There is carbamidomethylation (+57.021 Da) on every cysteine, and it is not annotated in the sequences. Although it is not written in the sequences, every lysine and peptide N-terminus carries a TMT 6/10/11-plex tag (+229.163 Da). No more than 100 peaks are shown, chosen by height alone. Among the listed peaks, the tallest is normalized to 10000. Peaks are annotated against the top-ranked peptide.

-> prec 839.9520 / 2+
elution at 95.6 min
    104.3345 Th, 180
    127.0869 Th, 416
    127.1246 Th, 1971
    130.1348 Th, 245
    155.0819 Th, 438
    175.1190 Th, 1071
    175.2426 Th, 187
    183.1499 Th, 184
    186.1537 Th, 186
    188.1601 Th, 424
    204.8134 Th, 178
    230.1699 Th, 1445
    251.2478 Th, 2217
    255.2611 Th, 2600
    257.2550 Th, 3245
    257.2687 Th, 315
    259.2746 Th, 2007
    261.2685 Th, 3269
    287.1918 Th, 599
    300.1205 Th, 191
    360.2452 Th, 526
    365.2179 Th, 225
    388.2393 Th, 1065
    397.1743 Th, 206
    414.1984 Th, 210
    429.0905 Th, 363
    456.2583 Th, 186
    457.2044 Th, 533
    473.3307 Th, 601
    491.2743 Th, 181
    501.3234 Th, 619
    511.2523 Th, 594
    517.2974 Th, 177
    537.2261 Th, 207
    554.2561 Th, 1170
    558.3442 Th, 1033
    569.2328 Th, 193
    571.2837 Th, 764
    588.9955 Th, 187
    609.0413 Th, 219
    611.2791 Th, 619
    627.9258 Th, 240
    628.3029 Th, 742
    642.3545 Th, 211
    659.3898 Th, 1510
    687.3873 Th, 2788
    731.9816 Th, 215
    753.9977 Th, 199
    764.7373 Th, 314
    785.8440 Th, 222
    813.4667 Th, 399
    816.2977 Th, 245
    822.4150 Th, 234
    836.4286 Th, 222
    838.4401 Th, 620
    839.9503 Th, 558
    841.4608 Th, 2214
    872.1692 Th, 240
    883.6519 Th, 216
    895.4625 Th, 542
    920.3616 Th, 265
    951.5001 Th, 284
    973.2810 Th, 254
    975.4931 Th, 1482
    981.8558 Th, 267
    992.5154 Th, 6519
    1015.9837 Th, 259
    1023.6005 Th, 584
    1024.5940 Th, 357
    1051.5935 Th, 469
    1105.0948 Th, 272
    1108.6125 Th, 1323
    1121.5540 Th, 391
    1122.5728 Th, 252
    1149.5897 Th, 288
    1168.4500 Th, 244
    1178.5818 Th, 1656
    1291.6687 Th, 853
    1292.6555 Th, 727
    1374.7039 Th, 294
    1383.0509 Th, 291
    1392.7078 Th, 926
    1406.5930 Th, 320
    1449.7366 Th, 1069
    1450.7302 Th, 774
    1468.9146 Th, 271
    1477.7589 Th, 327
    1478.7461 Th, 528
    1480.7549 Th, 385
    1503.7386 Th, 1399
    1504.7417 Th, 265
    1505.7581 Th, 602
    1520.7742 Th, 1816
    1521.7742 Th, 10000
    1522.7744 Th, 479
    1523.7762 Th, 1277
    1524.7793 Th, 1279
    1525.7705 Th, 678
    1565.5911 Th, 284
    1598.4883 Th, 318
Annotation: 127.1246 is tag reporter, 130.1348 is tag reporter, 175.1190 is y1, 230.1699 is intact tag, 287.1918 is b1, 300.1205 is int P(+15.99)GE, 360.2452 is a2, 365.2179 is int PGPL, 388.2393 is b2, 397.1743 is int PP(+15.99)GE, 457.2044 is y4-NH3, 473.3307 is a3, 501.3234 is b3, 554.2561 is y5-NH3, 558.3442 is b4, 571.2837 is y5, 611.2791 is y6-NH3, 628.3029 is y6, 659.3898 is a5, 687.3873 is b5, 839.9503 is p²⁺, 895.4625 is y9, 975.4931 is y10-NH3, 992.5154 is y10, 1023.6005 is a9, 1051.5935 is b9, 1108.6125 is b10, 1121.5540 is y11, 1178.5818 is y12, 1291.6687 is y13, 1374.7039 is y14-H2O, 1392.7078 is y14
Possible identities:
- GTLGEPGPLGPP(+15.99)GER (medium, 75%)

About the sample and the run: Sample: Mytilus galloprovincialis. Sample conditions: run type: fraction series; material: gills; mixed conditions: control, solvent control (acetone) and TDCPP 10 µg/L at 7 and 28 days; extract: high pH reversed-phase peptide fraction; fraction: fraction 3. Enzyme used for proteolysis: trypsin. MS instrument: LTQ Orbitrap Elite.